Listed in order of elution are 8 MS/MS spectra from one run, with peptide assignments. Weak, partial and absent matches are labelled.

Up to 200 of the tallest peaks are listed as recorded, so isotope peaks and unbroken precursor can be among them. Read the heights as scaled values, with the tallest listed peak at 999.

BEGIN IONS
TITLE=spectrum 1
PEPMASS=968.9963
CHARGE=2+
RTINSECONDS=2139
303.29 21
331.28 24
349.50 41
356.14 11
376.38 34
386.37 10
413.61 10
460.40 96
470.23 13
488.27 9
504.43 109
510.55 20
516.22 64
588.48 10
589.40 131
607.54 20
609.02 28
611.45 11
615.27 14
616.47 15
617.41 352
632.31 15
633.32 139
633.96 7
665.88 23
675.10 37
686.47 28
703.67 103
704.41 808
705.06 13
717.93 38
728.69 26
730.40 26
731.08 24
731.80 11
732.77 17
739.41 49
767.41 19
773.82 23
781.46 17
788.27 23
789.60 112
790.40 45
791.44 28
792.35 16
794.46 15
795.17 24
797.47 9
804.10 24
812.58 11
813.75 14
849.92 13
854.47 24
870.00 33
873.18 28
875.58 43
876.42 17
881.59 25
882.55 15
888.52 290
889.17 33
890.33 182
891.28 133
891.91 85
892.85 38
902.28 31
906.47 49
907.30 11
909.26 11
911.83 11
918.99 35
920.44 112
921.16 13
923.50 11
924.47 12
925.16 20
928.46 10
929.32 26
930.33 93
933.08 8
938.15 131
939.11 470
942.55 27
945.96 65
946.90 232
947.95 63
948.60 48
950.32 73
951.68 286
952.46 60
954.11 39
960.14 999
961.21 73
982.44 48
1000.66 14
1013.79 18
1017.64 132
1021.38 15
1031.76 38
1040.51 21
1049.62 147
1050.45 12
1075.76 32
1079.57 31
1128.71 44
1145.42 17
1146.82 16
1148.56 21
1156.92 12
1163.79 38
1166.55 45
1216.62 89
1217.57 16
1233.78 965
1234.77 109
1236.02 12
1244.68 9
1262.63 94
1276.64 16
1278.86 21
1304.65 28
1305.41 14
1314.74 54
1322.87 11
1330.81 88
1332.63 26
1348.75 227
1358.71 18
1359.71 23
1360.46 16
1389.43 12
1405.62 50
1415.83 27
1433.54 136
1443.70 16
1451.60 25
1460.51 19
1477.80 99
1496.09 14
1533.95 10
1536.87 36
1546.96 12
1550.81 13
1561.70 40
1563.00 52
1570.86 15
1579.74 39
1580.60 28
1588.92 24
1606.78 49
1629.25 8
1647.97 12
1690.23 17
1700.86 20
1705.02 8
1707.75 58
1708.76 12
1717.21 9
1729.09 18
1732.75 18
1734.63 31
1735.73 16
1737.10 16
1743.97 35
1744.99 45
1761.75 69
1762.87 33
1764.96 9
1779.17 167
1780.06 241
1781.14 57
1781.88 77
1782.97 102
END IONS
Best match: [TMT6plex]-TEEDSEEVREQK[TMT6plex]
ID confidence: 99%
Identified fragments: y1 (376.38); y2 (504.43); y3 (633.32); y4 (789.60); y5 (888.52); y6 (1017.64); y8 (1233.78); y8++ (617.41); y9 (1348.75); y10 (1477.80); y10++ (739.41); y11 (1606.78); y11++ (804.10); b1 (331.28); b2 (460.40); b3 (589.40); b4 (704.41); b5 (791.44); b6 (920.44); b7 (1049.62); b8 (1148.56); b9 (1304.65); b11 (1561.70); y7-H2O (1128.71); y8-NH3 (1216.62); y9-H2O (1330.81); y11-H2O (1588.92); b4-H2O (686.47); a1 (303.29); precursor-H2O++ (960.14); y4 13C (790.40); b5 13C (792.35); b7 13C (1050.45); y8-NH3 13C (1217.57); y8 13C (1234.77)

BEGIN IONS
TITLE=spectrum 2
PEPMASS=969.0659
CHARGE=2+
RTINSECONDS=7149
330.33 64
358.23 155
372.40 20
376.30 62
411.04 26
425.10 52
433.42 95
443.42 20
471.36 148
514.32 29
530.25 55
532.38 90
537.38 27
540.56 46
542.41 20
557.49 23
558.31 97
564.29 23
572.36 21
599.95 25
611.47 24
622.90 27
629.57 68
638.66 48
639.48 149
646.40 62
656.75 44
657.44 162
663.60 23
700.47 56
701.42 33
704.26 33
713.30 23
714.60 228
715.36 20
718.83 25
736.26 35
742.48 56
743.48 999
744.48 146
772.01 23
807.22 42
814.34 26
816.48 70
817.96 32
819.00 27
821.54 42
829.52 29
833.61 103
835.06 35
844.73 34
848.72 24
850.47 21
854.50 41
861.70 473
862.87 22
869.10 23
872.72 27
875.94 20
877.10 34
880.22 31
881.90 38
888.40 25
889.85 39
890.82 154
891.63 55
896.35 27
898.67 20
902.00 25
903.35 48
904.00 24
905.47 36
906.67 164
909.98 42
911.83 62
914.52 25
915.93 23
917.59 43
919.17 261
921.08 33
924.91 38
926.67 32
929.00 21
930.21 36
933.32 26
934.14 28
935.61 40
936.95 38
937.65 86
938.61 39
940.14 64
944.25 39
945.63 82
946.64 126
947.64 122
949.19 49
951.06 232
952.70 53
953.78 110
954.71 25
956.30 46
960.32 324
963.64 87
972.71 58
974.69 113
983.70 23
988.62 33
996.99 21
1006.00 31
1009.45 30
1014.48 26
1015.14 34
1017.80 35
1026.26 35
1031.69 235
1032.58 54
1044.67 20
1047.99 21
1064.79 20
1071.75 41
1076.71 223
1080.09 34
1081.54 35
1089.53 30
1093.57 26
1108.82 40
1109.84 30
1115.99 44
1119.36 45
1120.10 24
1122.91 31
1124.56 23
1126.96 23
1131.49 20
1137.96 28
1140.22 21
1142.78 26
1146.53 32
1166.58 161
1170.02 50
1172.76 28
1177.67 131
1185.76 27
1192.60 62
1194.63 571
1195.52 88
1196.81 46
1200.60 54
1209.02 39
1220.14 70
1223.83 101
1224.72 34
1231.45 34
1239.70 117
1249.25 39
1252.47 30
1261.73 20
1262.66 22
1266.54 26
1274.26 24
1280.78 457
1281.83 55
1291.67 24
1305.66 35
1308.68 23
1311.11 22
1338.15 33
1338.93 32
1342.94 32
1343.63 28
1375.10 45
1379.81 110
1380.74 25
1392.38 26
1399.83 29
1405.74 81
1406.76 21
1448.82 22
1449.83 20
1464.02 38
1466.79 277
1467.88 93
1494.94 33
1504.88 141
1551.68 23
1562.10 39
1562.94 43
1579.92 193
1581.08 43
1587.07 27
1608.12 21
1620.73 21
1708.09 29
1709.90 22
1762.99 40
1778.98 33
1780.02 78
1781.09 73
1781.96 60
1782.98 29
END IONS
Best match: [TMT6plex]-QISVGFIGYPNVGK[TMT6plex]
ID confidence: 99%
Identified fragments: y1 (376.30); y2 (433.42); y3 (532.38); y4 (646.40); y5 (743.48); y6 (906.67); y7 (963.64); y8 (1076.71); y9 (1223.83); y10 (1280.78); y11 (1379.81); y12 (1466.79); y13 (1579.92); b1 (358.23); b2 (471.36); b3 (558.31); b4 (657.44); b5 (714.60); b6 (861.70); b7 (974.69); b8 (1031.69); b9 (1194.63); b10 (1291.67); b11 (1405.74); b12 (1504.88); y12-H2O (1448.82); y13-NH3 (1562.94); b4-H2O (639.48); b9-NH3 (1177.67); a1 (330.33); a2 (443.42); a6 (833.61); a7 or y7-NH3 (946.64); precursor-H2O++ (960.32); y5 13C (744.48); b6 13C (862.87); b8 13C (1032.58); b9 13C (1195.52); y9 13C (1224.72); y10 13C (1281.83); y11 13C (1380.74); b11 13C (1406.76); y12 13C (1467.88); y13 13C (1581.08)

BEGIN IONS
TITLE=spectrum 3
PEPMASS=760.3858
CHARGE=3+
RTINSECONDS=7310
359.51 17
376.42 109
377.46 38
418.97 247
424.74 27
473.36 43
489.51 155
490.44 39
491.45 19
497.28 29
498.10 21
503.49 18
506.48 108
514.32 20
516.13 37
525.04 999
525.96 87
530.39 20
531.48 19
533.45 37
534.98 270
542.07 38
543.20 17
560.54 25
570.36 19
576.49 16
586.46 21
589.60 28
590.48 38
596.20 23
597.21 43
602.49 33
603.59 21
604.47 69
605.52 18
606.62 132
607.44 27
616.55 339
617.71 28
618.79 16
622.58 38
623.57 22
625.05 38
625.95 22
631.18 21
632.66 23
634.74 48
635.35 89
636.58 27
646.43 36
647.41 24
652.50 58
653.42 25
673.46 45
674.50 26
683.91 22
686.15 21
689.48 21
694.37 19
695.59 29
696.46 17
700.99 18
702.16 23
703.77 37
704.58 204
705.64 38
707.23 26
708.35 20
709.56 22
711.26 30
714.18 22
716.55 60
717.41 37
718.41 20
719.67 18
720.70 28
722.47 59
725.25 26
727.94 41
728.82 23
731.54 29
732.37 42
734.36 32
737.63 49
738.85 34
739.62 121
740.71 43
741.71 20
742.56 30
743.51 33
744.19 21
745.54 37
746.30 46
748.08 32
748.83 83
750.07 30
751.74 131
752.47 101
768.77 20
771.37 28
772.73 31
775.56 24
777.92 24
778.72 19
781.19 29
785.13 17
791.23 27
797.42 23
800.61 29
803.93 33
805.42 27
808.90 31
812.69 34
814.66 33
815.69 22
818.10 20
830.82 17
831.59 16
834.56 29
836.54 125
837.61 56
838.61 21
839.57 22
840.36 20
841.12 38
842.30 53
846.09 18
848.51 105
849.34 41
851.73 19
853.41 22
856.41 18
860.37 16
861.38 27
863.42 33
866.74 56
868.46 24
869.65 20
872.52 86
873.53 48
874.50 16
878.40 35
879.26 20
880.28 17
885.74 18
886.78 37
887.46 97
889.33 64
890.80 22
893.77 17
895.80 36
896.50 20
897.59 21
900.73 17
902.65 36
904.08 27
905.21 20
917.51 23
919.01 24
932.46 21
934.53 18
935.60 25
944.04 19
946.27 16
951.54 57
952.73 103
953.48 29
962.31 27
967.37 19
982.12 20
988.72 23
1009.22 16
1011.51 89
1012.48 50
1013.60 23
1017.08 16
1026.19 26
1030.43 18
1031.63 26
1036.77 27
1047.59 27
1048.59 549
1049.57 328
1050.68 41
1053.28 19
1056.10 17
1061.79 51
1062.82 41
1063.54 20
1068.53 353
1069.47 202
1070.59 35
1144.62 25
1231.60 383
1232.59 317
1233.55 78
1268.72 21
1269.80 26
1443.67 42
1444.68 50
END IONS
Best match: [TMT6plex]-FGGPEMYGYPDPSYLK[TMT6plex]
ID confidence: 99%
Identified fragments: y1 (376.42); y2 (489.51); y3 (652.50); y4 (739.62); y5 (836.54); y5++ (418.97); y6 (951.54); y7 (1048.59); y7++ (525.04); y8++ (606.62); y9 (1268.72); b6 (848.51); b7 (1011.51); b7++ (506.48); b8 (1068.53); b8++ (534.98); b9 (1231.60); b9++ (616.55); b11 (1443.67); b15++ (952.73); y1 13C (377.46); y2 13C (490.44); y3 13C (653.42); y4 13C (740.71); y5 13C (837.61); b6 13C (849.34); b7 13C (1012.48); y7 13C (1049.57); b8 13C (1069.47); b9 13C (1232.59)

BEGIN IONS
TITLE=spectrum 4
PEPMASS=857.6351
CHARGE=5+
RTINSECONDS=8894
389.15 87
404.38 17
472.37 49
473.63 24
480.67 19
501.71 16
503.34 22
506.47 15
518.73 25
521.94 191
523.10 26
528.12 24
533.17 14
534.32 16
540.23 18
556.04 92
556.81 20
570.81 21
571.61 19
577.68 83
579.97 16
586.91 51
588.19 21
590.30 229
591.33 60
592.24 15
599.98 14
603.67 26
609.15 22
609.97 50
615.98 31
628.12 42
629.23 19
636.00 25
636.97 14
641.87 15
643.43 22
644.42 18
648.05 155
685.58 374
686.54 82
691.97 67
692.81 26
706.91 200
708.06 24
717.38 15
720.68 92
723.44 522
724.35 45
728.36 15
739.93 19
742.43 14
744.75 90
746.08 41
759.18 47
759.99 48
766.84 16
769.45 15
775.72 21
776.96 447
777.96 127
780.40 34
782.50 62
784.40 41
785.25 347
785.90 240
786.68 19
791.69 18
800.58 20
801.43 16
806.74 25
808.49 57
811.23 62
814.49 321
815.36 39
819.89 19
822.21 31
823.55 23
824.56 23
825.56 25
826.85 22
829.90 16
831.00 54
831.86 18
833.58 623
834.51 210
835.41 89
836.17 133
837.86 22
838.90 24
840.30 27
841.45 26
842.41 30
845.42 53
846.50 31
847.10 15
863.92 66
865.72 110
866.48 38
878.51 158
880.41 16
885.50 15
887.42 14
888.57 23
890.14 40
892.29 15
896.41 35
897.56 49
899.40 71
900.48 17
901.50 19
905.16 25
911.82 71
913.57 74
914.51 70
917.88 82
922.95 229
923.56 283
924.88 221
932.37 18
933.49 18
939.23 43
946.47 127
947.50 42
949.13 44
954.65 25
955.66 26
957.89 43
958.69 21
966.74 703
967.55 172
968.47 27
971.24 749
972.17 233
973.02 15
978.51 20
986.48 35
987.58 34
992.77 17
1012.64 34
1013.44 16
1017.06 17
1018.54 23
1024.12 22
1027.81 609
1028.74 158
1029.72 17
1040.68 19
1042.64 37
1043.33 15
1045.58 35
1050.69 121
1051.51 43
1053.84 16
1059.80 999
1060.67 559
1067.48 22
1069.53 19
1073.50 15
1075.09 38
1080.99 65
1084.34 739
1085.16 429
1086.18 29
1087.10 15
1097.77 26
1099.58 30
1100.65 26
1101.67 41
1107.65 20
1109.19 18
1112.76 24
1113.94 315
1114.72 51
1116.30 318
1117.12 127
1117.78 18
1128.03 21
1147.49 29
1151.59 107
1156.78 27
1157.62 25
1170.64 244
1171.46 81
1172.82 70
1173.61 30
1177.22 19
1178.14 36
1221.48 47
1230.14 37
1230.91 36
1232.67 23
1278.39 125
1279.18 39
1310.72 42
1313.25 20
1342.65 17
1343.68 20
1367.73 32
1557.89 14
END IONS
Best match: [TMT6plex]-IMRPTDVPDQGLLC[Carbamidomethyl]DLLWSDPDK[TMT6plex]DVLGWGENDR
ID confidence: 99%
Identified fragments: y5 (590.30); y8 (946.47); y9 (1045.58); y13++ (865.72); y14++ (922.95); y15++ (966.74); y16++ (1059.80); y16+++ (706.91); y17++ (1116.30); y17+++ (744.75); b7 (1042.64); b7++ (521.94); b11++ (720.68); b12++ (776.96); b15++ (971.24); b16++ (1027.81); b17++ (1084.34); b20++ (1278.39); b25+++ (1113.94); b26+++ (1151.59); b27+++ (1170.64); y16-H2O++ (1050.69); b13++ or y7 (833.58); y5 13C (591.33); y8 13C (947.50)

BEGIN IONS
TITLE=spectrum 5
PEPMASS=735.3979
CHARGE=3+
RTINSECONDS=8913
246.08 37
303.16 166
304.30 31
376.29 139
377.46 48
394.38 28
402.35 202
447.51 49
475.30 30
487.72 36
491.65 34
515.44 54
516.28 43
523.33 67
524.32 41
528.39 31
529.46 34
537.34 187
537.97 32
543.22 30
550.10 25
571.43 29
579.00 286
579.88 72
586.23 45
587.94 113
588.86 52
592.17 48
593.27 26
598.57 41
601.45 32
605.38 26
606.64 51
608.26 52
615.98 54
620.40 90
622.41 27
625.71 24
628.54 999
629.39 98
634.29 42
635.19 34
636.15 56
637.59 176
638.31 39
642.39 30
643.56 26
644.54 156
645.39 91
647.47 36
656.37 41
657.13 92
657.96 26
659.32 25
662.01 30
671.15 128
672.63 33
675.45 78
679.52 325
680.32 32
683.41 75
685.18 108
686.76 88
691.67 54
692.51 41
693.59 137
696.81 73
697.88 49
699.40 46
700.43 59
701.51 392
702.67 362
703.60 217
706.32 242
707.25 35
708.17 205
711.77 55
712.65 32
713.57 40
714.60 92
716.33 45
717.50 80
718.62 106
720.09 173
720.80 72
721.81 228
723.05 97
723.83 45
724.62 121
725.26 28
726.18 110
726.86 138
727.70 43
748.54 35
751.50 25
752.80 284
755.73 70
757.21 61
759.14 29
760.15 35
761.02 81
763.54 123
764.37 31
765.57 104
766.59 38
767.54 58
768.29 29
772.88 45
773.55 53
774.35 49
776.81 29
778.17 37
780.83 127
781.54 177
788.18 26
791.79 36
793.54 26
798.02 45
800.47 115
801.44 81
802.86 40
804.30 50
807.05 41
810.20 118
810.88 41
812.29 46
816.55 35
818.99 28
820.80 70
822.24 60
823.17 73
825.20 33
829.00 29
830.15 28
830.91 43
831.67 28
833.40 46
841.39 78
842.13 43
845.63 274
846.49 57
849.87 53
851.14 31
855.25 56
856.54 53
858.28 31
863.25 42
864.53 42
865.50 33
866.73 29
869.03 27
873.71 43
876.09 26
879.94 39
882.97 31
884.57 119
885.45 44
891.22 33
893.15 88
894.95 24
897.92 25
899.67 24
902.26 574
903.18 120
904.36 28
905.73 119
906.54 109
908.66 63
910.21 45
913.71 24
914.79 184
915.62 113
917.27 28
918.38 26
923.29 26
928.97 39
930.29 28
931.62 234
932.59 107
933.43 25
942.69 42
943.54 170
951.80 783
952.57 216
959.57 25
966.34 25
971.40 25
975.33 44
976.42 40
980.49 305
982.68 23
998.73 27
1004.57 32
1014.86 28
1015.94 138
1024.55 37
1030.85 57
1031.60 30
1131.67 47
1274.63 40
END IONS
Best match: [TMT6plex]-M[Oxidation]MAIAPNVTVMVGELVGAR
ID confidence: 60%
Not ruled out: [TMT6plex]-MM[Oxidation]AIAPNVTVMVGELVGAR, 40%
The peaks do not settle the modification site.
Identified fragments (first sequence): y3 (303.16); y4 (402.35); y5 (515.44); y6 (644.54); y7 (701.51); y8 (800.47); y9 (931.62); y11 (1131.67); y14++ (721.81); y18++ (914.79); b5 (763.54); b9++ (587.94); b10++ (637.59); b12++ (752.80); b14++ (845.63); b15++ (902.26); b16++ (951.80); b17++ (980.49); b18++ (1015.94); y18-H2O++ (905.73); b9-H2O++ (579.00); b10-H2O++ (628.54); b15-H2O++ (893.15); b5 13C (764.37); y9 13C (932.59)

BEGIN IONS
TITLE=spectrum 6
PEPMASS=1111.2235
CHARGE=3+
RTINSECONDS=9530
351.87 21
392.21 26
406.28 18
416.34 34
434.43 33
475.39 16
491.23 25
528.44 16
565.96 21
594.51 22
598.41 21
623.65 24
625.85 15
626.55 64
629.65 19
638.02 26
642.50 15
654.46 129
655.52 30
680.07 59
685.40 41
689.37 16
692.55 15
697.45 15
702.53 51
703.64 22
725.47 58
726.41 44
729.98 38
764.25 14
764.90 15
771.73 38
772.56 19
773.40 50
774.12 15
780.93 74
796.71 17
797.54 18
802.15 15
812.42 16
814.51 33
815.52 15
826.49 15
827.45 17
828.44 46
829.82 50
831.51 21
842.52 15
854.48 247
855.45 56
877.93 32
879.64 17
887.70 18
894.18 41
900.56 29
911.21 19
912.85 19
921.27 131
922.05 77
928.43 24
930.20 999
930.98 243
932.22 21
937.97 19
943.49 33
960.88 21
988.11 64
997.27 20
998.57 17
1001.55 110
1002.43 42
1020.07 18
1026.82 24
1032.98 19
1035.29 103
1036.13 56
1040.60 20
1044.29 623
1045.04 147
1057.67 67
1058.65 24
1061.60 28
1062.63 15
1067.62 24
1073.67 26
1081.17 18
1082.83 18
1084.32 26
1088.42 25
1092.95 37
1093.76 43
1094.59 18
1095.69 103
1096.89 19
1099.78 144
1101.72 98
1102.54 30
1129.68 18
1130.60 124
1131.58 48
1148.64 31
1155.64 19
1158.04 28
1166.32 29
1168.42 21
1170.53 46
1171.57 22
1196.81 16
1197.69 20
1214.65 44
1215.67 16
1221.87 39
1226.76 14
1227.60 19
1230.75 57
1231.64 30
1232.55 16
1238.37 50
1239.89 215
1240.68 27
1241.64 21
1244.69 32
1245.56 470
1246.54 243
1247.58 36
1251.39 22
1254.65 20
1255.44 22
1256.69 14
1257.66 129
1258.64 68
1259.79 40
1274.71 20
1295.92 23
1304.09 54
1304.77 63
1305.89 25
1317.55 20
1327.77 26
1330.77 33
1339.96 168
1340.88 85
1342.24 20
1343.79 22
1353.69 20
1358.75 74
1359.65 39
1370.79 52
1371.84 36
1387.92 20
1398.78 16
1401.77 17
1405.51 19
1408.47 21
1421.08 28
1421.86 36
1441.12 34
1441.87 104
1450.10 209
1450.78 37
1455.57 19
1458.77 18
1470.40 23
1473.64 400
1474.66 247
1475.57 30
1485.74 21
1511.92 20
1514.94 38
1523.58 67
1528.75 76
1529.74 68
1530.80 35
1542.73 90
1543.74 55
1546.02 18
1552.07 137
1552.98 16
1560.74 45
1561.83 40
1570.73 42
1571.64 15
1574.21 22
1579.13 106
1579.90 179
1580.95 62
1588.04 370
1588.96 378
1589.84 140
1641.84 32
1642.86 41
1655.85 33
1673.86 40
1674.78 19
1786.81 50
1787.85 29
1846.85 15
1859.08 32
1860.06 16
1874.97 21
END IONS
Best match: [TMT6plex]-GFGYAEFEDLDSLLSALSLNEESLGNRR
ID confidence: 99%
Identified fragments: y6 (702.53); y7 (831.51); y17 (1859.08); y17++ (930.20); y19++ (1044.29); y20++ (1101.72); y22++ (1239.89); y24++ (1339.96); y26++ (1450.10); b3 (491.23); b4 (654.46); b5 (725.47); b6 (854.48); b7 (1001.55); b8 (1130.60); b9 (1245.56); b10 (1358.75); b11 (1473.64); b12 (1560.74); b13 (1673.86); b27++ (1579.13); y5-NH3 (598.41); y7-NH3 (814.51); y8-NH3 (943.49); y11-NH3 (1257.66); y12-NH3 (1370.79); y13-NH3 (1441.87); y17-H2O++ (921.27); y19-H2O++ (1035.29); b12-H2O (1542.73); b13-H2O (1655.85); b4 13C (655.52); y6 13C (703.64); y7-NH3 13C (815.52); b6 13C (855.45); b7 13C (1002.43); b8 13C (1131.58); b9 13C (1246.54); y11-NH3 13C (1258.64); b10 13C (1359.65); y12-NH3 13C (1371.84); b11 13C (1474.66); b12-H2O 13C (1543.74); b12 13C (1561.83); b13 13C (1674.78); y17 13C (1860.06)

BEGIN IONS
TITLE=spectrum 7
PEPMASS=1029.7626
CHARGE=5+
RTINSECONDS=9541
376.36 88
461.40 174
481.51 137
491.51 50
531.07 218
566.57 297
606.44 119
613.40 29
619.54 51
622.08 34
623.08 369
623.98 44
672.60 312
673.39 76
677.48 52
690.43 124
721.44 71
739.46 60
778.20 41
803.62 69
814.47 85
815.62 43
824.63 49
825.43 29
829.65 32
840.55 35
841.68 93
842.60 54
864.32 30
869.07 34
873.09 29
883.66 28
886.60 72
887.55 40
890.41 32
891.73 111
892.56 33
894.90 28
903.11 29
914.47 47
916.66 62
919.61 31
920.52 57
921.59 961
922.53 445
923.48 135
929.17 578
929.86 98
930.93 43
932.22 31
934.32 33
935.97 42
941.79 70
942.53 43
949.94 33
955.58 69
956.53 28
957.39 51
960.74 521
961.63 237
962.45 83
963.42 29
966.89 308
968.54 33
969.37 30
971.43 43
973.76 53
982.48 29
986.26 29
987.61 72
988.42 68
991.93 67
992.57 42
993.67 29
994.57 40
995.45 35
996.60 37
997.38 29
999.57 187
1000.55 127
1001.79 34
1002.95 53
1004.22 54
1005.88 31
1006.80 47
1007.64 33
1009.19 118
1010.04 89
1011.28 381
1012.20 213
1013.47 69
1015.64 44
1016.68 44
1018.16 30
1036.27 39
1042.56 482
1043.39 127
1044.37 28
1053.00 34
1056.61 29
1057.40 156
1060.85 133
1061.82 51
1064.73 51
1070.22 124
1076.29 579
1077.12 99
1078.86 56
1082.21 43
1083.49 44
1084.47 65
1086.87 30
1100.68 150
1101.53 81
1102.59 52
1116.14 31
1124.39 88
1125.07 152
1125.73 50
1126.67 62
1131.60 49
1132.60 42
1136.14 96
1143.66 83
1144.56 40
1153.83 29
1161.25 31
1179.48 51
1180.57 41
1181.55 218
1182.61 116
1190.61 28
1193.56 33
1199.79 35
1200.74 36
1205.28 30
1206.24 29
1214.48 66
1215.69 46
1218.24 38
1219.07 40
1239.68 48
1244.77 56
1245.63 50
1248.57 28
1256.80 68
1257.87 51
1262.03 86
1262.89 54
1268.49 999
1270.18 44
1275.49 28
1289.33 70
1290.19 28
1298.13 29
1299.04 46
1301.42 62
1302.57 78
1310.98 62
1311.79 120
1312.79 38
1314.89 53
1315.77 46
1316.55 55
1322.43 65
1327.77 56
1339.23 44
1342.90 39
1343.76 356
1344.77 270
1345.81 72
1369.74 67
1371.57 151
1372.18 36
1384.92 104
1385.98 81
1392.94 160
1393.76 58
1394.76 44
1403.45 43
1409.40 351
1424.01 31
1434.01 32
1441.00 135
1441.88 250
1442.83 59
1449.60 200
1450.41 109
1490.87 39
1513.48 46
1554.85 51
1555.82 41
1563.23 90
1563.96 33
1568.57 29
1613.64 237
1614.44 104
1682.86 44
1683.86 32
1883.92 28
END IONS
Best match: [TMT6plex]-NIPPYFVALVPQEEELDDQK[TMT6plex]IQVTPPGFQLVFLPFADDK[TMT6plex]
ID confidence: 90%
Identified fragments: y1 (376.36); y3 (606.44); y4 (677.48); y6 (921.59); y6++ (461.40); y15++ (960.74); y16++ (1011.28); y29+++ (1268.49); b5 (814.47); b6++ (481.51); b7++ (531.07); b8 (1131.60); b8++ (566.57); b9 (1244.77); b9++ (623.08); b10 (1343.76); b10++ (672.60); b20++ (1392.94); b21++ (1449.60); b23++ (1563.23); b24++ (1613.64); b7-H2O (1042.56); y17++ or b7 (1060.85); y8 or y19++ (1181.55); b5 13C (815.62); y6 13C (922.53); b7-H2O 13C (1043.39); b8 13C (1132.60); b9 13C (1245.63); b10 13C (1344.77)

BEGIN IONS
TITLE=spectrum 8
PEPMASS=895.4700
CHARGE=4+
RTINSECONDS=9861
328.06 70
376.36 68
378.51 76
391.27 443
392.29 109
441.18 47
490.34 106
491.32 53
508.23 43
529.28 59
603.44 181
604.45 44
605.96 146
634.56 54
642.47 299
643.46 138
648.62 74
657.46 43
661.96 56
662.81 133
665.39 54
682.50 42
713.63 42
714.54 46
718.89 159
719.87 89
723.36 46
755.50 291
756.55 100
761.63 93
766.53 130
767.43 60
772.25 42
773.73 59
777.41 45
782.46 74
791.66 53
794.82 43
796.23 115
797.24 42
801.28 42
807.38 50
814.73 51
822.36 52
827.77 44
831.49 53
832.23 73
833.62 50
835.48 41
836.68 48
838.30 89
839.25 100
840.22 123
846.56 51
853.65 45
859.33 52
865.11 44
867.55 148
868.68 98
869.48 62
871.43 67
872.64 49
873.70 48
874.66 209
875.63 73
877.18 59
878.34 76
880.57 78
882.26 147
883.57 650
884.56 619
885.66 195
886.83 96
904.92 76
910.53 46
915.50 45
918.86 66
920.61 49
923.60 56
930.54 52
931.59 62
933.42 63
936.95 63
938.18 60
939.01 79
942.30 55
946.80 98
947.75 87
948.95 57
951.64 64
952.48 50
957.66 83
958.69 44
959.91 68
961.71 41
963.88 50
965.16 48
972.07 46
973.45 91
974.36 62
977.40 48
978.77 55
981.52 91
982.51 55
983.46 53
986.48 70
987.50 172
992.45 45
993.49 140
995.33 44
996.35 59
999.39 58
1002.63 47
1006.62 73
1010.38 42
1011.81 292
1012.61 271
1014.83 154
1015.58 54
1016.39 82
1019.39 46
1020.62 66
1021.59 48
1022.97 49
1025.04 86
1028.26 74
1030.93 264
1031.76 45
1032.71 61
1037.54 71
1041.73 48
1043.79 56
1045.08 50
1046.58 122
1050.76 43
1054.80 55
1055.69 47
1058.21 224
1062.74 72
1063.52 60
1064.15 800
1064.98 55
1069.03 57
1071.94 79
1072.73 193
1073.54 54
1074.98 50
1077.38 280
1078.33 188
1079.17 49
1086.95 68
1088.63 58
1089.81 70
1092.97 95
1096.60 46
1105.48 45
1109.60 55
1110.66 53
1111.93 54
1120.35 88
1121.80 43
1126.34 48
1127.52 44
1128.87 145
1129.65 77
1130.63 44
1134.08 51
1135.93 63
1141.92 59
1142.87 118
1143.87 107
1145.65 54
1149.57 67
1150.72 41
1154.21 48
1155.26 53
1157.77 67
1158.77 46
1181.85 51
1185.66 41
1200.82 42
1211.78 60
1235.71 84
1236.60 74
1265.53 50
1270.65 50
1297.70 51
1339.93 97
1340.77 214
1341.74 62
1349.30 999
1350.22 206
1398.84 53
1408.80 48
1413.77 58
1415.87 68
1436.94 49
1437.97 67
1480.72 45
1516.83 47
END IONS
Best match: [TMT6plex]-LEGLIQPDDLINQLTFIMDANQTYLVSER
ID confidence: 90%
Identified fragments: y3 (391.27); y4 (490.34); y5 (603.44); y6 (766.53); y7 (867.55); y9 (1109.60); y19++ (1128.87); b3 (529.28); b4 (642.47); b5 (755.50); b6 (883.57); b11 (1436.94); b13++ (840.22); b17++ (1077.38); b18++ (1142.87); b20++ (1235.71); b16-H2O++ (1011.81); y3 13C (392.29); y5 13C (604.45); b4 13C (643.46); b5 13C (756.55); y6 13C (767.43); y7 13C (868.68)

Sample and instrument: The biological material was derived from Homo sapiens. The protease used was trypsin. The peptide ions were fragmented by CID; the mass spectrometer was Orbitrap Fusion Lumos. Fragment masses are of low resolution, good to about 0.5 m/z.